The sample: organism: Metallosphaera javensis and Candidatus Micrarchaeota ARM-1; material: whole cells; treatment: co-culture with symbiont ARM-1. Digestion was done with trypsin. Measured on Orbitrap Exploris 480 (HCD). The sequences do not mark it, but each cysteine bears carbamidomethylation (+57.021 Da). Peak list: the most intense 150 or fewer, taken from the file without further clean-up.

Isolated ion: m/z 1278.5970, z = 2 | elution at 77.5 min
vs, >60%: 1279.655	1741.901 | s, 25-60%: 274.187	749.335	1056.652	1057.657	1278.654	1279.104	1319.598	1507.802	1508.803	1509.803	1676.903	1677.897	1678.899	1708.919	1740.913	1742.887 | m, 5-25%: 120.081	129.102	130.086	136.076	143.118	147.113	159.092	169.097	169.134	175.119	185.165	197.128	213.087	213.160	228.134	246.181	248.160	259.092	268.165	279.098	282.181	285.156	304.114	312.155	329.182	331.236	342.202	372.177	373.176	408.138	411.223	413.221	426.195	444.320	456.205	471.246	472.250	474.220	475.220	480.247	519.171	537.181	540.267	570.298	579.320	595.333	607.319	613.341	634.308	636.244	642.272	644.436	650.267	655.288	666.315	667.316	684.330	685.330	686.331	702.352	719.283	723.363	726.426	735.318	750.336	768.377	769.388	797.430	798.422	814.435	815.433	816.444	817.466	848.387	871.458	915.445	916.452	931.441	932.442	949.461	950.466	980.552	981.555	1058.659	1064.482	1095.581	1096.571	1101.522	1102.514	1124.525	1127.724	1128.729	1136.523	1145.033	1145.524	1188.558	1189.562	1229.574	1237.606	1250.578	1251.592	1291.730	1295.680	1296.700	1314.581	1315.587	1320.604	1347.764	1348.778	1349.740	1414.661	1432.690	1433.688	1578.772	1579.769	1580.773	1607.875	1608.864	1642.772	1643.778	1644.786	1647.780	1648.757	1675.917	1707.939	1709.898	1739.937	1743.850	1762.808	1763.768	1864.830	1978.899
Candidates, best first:
  VPAPDVNTDSQIMSWFLDEYTK (99%)
Calculated monoisotopic mass: 2555.1890 Da | Cleavages seen: 17 of 21 | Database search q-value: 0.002 | Measured neutral mass: 2555.179 Da | Peptide ends: one end was not made by the enzyme
Identified fragments: y1 (147.11), y2 (248.16), y3 (411.22), y4 (540.27), y5 (655.29), y6 (768.38), y7 (915.45), y8 (1101.52), y9 (1188.56), y10 (1319.60), y11 (1432.69), y13 (1647.78), y14 (1762.81), y19++ (1145.03), b2 (197.13), b3 (268.17), b5 (480.25), b6 (579.32), b11 (1124.53), b12 (1237.61), y1-H2O (129.10), y1-NH3 (130.09), y11-H2O (1414.66), a2 (169.13), internal TDS (304.11), internal PDV (312.16), internal SQI (329.18), internal DEY (408.14), internal PDVN (426.20), internal PDVNTD (642.27), immonium F (120.08), immonium Y (136.08), immonium W (159.09), y7 iso1 (916.45), y9 iso1 (1189.56), y10 iso1 (1320.60), y11 iso1 (1433.69)